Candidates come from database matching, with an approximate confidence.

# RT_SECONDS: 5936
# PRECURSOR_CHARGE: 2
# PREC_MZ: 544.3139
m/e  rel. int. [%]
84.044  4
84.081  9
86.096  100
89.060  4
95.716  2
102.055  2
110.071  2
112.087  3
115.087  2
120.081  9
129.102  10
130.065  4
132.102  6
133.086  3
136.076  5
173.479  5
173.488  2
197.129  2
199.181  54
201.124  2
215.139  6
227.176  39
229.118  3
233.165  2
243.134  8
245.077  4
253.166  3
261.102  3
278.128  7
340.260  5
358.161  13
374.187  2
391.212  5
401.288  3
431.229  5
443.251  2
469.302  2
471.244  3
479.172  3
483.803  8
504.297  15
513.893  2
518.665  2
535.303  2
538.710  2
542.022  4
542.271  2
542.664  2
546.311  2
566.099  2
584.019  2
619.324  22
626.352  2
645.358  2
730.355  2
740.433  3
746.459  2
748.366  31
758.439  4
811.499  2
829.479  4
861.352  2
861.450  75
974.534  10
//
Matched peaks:
- 84.044: immonium E-H2O
- 86.096: immonium L/I
- 102.055: immonium E
- 112.087: immonium R-NH3
- 199.181: a2
- 201.124: int DL-CO
- 215.139: int LE-CO
- 227.176: b2
- 229.118: int DL
- 243.134: int LE
- 245.077: int ED
- 261.102: y2-NH3
- 278.128: y2
- 340.260: b3
- 358.161: int LED
- 374.187: y3-NH3
- 391.212: y3
- 431.229: y7(2+)
- 469.302: b4
- 471.244: int LLED
- 483.803: b8(2+)
- 504.297: y4
- 535.303: precursor-H2O(2+)
- 619.324: y5
- 730.355: y6-H2O
- 748.366: y6
- 861.450: y7
- 974.534: y8
Best candidate: LLLEDLIRC (confidence 0.99)
Monoisotopic mass: 1086.6107 Da
Error: +2.3 ppm
Share of listed intensity explained: 78%
Bond coverage: 8 of 8
Protein's organism: Homo sapiens
Order not fixed by the main ion series: none

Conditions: Biological source: Homo sapiens. Sample conditions: run type: fraction series; strain: SK-N-MC expressing HLA-A*02:01; material: cells; health: Ewing sarcoma; treatment: interferon gamma; dose: 100 IU/mL; time: 24 h; extract: HLA class I peptides (bb7.2 immunoprecipitation); fraction: 5. No enzymatic digestion preceded the measurement of these peptides. Spectra were acquired by HCD fragmentation; the instrument was Orbitrap Fusion.